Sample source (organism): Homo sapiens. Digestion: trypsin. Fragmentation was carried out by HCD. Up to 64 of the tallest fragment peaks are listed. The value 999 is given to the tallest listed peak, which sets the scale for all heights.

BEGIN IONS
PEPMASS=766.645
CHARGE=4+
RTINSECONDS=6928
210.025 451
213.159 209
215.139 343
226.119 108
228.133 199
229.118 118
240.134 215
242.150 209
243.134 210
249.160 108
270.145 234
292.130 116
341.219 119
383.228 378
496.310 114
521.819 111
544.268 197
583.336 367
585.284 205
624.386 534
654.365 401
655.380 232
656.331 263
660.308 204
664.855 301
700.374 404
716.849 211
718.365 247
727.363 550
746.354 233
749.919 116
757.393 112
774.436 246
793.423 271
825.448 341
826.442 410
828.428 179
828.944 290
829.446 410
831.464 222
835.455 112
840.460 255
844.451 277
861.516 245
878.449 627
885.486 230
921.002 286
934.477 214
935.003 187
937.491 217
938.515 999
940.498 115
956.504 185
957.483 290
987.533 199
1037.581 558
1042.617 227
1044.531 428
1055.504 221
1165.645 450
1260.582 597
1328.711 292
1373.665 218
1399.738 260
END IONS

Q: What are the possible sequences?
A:
1. ALEETMAFTTQALASVAYQVGNLAGHTLR (prob. 0.99)

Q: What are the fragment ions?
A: 242.15 (internal LAG) | 544.27 (b5) | 583.34 (y5) | 654.37 (y6) | 664.86 (y12^2) | 700.37 (y13^2) | 749.92 (y14^2) | 793.42 (y15^2) | 828.94 (y16^2) | 829.45 (y16^2 isotope) | 885.49 (y17^2) | 921.00 (y18^2) | 938.52 (y9) | 1037.58 (y10) | 1165.65 (y11) | 1328.71 (y12) | 1399.74 (y13)

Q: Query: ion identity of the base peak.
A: The peak at m/z 938.515 comes from y9, that is, the last 9 residues (GNLAGHTLR), charge 1+.

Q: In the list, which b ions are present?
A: b5.